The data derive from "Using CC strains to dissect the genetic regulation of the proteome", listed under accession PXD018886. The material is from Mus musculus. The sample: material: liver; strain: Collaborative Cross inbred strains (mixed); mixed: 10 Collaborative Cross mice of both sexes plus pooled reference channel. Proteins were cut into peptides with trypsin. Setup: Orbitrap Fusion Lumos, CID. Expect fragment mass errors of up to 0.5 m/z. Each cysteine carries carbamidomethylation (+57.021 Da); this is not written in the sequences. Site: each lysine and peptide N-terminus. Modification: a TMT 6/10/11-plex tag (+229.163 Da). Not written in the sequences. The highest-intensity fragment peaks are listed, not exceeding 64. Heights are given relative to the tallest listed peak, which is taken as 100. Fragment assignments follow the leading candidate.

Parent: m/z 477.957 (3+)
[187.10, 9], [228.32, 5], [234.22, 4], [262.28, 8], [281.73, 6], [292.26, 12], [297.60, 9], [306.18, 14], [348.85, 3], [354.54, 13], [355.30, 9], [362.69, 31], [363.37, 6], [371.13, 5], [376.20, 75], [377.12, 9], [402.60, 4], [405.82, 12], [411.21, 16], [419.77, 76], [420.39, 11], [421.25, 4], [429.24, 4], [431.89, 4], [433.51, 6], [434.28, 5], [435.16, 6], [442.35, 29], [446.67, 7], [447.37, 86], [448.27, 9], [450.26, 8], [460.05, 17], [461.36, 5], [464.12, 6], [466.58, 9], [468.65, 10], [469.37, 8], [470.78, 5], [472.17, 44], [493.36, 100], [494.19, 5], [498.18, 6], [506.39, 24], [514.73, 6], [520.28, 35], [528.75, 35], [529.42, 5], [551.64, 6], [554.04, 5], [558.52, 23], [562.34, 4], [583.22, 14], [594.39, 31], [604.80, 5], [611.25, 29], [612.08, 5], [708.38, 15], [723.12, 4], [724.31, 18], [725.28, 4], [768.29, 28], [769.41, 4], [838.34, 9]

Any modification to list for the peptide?
No, there is none to report.

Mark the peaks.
[(493.36, "b6 2+"), (447.37, "y2"), (419.77, "b5 2+"), (376.20, "y1"), (472.17, "precursor-H2O 3+"), (528.75, "b7 2+"), (594.39, "y3"), (362.69, "b4 2+"), (611.25, "b3"), (724.31, "b4"), (708.38, "y4"), (306.18, "b3 2+"), (583.22, "a3"), (354.54, "y4 2+"), (838.34, "b5"), (377.12, "y1 iso1"), (448.27, "y2 iso1"), (498.18, "b2"), (612.08, "b3 iso1"), (725.28, "b4 iso1"), (429.24, "y2-H2O")]

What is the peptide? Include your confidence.
HMILNFAK [99%]